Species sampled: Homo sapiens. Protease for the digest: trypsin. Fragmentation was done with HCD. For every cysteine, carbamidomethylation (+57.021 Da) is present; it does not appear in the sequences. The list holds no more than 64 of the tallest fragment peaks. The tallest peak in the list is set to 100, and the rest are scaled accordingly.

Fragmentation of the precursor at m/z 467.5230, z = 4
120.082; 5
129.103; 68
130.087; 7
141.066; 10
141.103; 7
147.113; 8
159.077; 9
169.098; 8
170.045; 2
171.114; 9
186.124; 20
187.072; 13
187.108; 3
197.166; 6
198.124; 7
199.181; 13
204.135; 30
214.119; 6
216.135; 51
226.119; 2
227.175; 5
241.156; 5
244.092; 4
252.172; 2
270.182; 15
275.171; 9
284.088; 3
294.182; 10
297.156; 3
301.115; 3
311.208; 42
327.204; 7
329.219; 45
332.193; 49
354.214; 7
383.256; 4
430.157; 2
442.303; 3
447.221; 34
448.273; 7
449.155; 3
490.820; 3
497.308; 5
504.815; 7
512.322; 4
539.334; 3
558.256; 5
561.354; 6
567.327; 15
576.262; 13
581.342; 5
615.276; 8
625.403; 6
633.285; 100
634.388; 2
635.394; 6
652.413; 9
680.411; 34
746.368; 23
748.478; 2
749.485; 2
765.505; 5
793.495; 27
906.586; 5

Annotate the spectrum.
y7+ 633.285
y1-H2O+ 129.103
b2+ 216.135
y4+ 332.193
b3+ 329.219
b3-H2O+ 311.208
y5+ 447.221
y2+ 204.135
y8+ 746.368
y2-H2O+ 186.124
int PAGKNV 567.327
y6+ 576.262
int GE 187.072
int LL-CO 199.181
y3+ 275.171
int LG 171.114
int GE-CO 159.077
int PA 169.098
y1+ 147.113
y7-H2O+ 615.276
int NVL 327.204
b2-H2O+ 198.124
b10++ 504.815
int PAGK 354.214
b9++ 448.273
int PA-CO 141.103
y1-NH3+ 130.087
int NV 214.119
b11++ 561.354
b5+ 497.308
int LL 227.175
y6-H2O+ 558.256
int DGA 244.092
int DGAG 301.115
y2-NH3+ 187.108
int PAG 226.119

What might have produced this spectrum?
SKLPAGKNVLLLGEDGAGK 0.99